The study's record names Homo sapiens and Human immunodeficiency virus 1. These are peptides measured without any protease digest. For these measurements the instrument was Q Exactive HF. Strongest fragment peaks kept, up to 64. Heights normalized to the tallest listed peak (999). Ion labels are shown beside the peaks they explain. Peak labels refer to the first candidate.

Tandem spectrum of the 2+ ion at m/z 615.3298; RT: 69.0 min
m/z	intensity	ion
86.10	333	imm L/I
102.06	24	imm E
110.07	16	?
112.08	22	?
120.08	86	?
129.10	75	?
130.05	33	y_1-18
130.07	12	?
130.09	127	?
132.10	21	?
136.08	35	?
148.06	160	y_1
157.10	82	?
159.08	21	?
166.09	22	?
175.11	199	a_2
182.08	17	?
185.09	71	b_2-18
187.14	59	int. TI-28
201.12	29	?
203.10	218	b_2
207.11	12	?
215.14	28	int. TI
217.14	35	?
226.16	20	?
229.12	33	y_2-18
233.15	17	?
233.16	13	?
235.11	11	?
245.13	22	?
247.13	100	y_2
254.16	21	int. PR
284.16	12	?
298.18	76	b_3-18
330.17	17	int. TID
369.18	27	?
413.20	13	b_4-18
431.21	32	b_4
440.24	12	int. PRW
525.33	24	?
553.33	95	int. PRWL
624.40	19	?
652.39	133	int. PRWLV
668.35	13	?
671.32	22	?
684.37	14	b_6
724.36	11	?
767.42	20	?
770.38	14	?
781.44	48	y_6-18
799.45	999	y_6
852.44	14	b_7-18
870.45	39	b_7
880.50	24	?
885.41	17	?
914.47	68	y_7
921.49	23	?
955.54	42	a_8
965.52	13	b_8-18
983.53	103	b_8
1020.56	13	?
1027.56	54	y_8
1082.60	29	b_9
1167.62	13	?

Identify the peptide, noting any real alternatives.
TTIDPRWLVE (99%)

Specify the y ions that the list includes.
y1, y2, y6, y7 and y8.

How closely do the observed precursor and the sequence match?
We calculate m/z 615.3299, so the error is -0.1 ppm.